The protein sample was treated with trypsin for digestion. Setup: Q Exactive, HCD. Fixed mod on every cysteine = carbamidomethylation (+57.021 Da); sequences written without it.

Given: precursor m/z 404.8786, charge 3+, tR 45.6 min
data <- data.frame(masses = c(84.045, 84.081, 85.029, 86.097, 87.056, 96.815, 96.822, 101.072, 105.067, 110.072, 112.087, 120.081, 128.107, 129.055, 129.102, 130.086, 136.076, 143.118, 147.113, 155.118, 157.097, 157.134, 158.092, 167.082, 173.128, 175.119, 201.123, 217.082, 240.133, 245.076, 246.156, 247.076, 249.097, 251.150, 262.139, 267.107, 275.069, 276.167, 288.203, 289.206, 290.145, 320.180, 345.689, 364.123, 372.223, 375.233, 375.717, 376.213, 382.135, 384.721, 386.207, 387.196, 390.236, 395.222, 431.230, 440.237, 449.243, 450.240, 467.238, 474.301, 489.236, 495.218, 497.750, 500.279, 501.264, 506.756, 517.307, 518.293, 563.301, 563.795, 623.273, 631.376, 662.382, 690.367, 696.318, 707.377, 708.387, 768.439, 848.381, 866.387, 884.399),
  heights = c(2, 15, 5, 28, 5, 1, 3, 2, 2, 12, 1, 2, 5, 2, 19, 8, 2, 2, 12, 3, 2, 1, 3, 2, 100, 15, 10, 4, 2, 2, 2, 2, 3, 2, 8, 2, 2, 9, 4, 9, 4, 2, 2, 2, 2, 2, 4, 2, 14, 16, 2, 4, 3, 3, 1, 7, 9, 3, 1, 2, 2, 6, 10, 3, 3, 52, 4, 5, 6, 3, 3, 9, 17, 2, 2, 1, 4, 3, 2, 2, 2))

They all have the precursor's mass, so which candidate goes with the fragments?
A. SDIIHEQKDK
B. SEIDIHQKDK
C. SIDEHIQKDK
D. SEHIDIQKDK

C

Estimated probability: 99%
Peak identities: y1+ = 147.113, y2+ = 262.139, y3+ = 390.236, y4+ = 518.293, y5+ = 631.376, y6+ = 768.439, y6++ = 384.721, y7++ = 449.243, y8++ = 506.756, y9++ = 563.301, b2+ = 201.123, y1-H2O+ = 129.102, y1-NH3+ = 130.086, y3-H2O+ = 372.223, y4-H2O+ = 500.279, y4-NH3+ = 501.264, y6-H2O++ = 375.717, y7-H2O++ = 440.237, y8-H2O++ = 497.750, b8-H2O++ = 467.238, a2+ = 173.128, internal DE-CO = 217.082, internal DE = 245.076, internal EH-H2O = 249.097, internal HI = 251.150, internal EH = 267.107, internal DEH-H2O = 364.123, internal DEH = 382.135, internal IDEH = 495.218, imm E-H2O = 84.045, imm K-NH3 = 84.081, imm L/I = 86.097, imm Q = 101.072, imm H = 110.072